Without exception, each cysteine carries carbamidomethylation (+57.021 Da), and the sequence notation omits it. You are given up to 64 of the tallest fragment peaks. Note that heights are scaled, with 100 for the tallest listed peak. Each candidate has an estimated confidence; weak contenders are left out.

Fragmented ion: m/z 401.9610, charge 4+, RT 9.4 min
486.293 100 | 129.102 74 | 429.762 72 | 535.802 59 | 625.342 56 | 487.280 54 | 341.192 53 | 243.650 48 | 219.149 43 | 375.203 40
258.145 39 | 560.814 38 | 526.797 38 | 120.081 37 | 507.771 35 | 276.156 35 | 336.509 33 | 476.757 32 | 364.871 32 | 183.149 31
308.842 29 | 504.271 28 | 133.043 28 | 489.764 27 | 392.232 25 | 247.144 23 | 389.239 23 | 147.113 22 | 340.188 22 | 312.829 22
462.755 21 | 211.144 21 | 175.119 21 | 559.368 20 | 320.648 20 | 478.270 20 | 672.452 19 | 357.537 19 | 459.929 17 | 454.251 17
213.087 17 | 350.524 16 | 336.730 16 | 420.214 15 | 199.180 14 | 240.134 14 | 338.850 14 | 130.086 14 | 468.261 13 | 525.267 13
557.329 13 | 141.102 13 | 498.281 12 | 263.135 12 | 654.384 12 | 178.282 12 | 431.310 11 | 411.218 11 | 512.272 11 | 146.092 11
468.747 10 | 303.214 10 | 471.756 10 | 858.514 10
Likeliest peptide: FVQCPDGELQKRK
Reliability: 0.99
Other candidates: none
Monoisotopic mass: 1603.8141 Da
Intensity explained: 37%
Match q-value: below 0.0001
Protein: RuvB-like 2 (Ruvbl2, Q9WTM5)
Organism: Mus musculus
Neutral mass: 1603.815 Da
Residues the ladder does not order: F1-V2, G7-E8
Fragment matches:
486.293 100 = n/a | 129.102 74 = y1-H2O | 429.762 72 = y7^2 | 535.802 59 = y9^2 | 625.342 56 = n/a | 487.280 54 = y8^2 | 341.192 53 = n/a | 243.650 48 = n/a | 219.149 43 = a2 | 375.203 40 = b3
258.145 39 = n/a | 560.814 38 = n/a | 526.797 38 = y9-H2O^2 | 120.081 37 = Imm-F | 507.771 35 = n/a | 276.156 35 = n/a | 336.509 33 = n/a | 476.757 32 = n/a | 364.871 32 = n/a | 183.149 31 = n/a
308.842 29 = n/a | 504.271 28 = n/a | 133.043 28 = Imm-C(cam) | 489.764 27 = n/a | 392.232 25 = n/a | 247.144 23 = b2 | 389.239 23 = n/a | 147.113 22 = y1 | 340.188 22 = n/a | 312.829 22 = n/a
462.755 21 = n/a | 211.144 21 = n/a | 175.119 21 = n/a | 559.368 20 = y4 | 320.648 20 = n/a | 478.270 20 = y8-H2O^2 | 672.452 19 = y5 | 357.537 19 = y9^3 | 459.929 17 = n/a | 454.251 17 = n/a
213.087 17 = n/a | 350.524 16 = n/a | 336.730 16 = y5^2 | 420.214 15 = n/a | 199.180 14 = n/a | 240.134 14 = n/a | 338.850 14 = n/a | 130.086 14 = y1-NH3 | 468.261 13 = n/a | 525.267 13 = n/a
557.329 13 = n/a | 141.102 13 = n/a | 498.281 12 = n/a | 263.135 12 = n/a | 654.384 12 = n/a | 178.282 12 = n/a | 431.310 11 = y3 | 411.218 11 = n/a | 512.272 11 = n/a | 146.092 11 = n/a
468.747 10 = n/a | 303.214 10 = y2 | 471.756 10 = n/a | 858.514 10 = y7

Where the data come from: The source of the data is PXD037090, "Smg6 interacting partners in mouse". The sample analysed here came from Mus musculus. Experimental condition: material: chromatoid body from testis; genotype: control (Smg6 floxed, Ngn3-Cre negative); extract: DDX4 immunoprecipitation (chromatoid body isolation). The sample was digested using trypsin. For these measurements the instrument was LTQ Orbitrap Elite and fragmentation was done by HCD.